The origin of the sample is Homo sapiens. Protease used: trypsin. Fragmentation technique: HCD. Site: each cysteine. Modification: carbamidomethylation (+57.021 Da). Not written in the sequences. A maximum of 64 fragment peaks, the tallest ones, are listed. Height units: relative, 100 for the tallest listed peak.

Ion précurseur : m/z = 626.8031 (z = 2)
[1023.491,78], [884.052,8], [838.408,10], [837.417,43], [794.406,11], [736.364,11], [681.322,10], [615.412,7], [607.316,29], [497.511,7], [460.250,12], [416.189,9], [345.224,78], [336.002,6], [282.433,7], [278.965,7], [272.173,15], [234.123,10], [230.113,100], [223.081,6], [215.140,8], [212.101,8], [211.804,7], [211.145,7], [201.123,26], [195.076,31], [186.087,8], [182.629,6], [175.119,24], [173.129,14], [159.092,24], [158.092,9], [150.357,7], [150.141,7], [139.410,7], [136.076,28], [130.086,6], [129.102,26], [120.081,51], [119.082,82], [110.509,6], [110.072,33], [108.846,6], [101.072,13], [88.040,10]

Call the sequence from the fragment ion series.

Precursor m/z 626.8031 at 2+ works out to 1251.592 Da neutral mass.

y series, read from the C-terminus, beginning at water plus a proton (19.018):
y1 175.119: +156.101 = R
y3 345.224: +170.105 = a mass that would fit A + V, or G + L/I
y4 460.250: +115.026 = possibly D
y5 607.316: +147.066 = F
y6 736.364: +129.048 = E
y7 837.417: +101.053 = T
y8 1023.491: +186.074 = W
Between the last y ion and the whole peptide (MH+): 229.11 = a mass that would fit Q + T

The b series goes from the N-terminus, and its starting value is a proton (1.007):
b2 230.113: +229.106 = a mass that would fit Q + T
b3 416.189: +186.076 = W

Together the steps give <229.106>WTEF<115.026><170.105>R, with each open stretch written as its mass.

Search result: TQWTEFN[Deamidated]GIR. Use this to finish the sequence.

The gap of 229.106 is TQ, calculated 229.106.
The gap of 115.026 is N[Deamidated], calculated 115.027.
The gap of 170.105 is GI, calculated 170.106.
Its calculated mass is 1251.588 Da, and the precursor gives 1251.592.

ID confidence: 99%
Fragment ions:
175.119  y1
345.224  y3
460.250  y4
607.316  y5
736.364  y6
837.417  y7
1023.491  y8
230.113  b2
416.189  b3
158.092  y1-NH3
212.101  b2-H2O
101.072  immonium Q
120.081  immonium F
159.092  immonium W